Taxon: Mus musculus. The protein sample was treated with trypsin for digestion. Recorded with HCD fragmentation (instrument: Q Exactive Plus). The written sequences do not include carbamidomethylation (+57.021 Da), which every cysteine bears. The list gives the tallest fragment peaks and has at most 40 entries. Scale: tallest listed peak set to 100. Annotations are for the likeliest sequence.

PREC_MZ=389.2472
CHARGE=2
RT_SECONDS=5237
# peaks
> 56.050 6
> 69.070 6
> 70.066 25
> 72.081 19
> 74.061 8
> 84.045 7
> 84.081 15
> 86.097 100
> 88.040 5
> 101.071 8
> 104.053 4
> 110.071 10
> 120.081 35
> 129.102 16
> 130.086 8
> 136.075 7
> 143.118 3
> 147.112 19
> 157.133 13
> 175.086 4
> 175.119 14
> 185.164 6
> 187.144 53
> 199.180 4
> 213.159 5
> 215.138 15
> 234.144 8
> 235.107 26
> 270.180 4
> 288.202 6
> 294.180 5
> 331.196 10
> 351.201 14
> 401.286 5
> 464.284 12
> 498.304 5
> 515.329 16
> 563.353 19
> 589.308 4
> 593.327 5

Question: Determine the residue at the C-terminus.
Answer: K (lysine).

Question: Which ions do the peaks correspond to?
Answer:
| m/z | ion |
|---|---|
| 86.10 | imm. L/I |
| 187.14 | a2 |
| 120.08 | imm. F |
| 563.35 | y5 |
| 147.11 | y1 |
| 72.08 | imm. V |
| 129.10 | y1-H2O |
| 215.14 | b2 |
| 84.08 | imm. K-NH3 |
| 351.20 | y3 |
| 464.28 | y4 |
| 130.09 | y1-NH3 |
| 74.06 | a1 |
| 185.16 | int(LV-CO) |
| 294.18 | y2 |
| 213.16 | int(LV) |
| 270.18 | int(VLG) |

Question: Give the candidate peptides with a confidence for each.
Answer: TLVLGFK [0.99]

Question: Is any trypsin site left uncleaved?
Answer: The peptide contains none.

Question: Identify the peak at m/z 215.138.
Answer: m/z 215.138 is b2: the first 2 residues (TL), charge 1+.

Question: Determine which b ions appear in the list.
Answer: b2.